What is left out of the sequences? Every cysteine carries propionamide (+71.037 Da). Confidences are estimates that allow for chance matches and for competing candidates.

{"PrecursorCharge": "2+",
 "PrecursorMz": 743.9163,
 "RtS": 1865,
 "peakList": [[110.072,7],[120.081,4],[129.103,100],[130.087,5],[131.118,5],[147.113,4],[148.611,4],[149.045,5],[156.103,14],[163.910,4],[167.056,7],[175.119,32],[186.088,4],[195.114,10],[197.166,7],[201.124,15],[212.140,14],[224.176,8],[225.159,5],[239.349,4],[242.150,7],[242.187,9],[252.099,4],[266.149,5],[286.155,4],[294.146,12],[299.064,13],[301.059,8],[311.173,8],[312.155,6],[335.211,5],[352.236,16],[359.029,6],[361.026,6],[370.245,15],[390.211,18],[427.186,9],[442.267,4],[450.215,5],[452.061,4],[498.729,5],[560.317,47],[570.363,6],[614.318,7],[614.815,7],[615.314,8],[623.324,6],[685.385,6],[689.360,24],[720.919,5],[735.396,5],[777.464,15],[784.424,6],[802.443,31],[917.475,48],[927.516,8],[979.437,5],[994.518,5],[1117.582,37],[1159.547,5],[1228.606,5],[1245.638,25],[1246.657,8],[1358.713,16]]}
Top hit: KLQK[+72.0211]DLEGLSQR - 75%
Peak assignments: y1 175.12, internal LS 201.12, b2-H2O 224.18, b2-NH3 225.16, internal LQ 242.15, b2 242.19, y2-NH3 286.16, b3-H2O 352.24, b3 370.25, y3 390.21, internal LQK[+72.0211] 442.27, y5 560.32, b4 570.36, y10-H2O²⁺ 614.32, y10-NH3²⁺ 614.82, y10-NH3²⁺ isotope 615.31, y10²⁺ 623.32, b5 685.39, y6 689.36, precursor-NH3²⁺ 735.40, y7-H2O 784.42, y7 802.44, y8 917.48, b7 927.52, y9 1117.58, y10-NH3 1228.61, y10 1245.64, y11 1358.71

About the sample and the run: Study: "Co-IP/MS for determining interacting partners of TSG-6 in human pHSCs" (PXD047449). The sample derives from Homo sapiens. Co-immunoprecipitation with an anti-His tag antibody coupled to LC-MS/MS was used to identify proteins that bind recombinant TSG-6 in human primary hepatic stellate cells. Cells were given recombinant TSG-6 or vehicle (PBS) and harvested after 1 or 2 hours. Recorded for this sample: material: primary hepatic stellate cells; treatment: vehicle (PBS); time: 1 h; extract: anti-His tag co-immunoprecipitation. Peptides were generated by digestion with trypsin. Instrument: Orbitrap Fusion (fragmentation by HCD).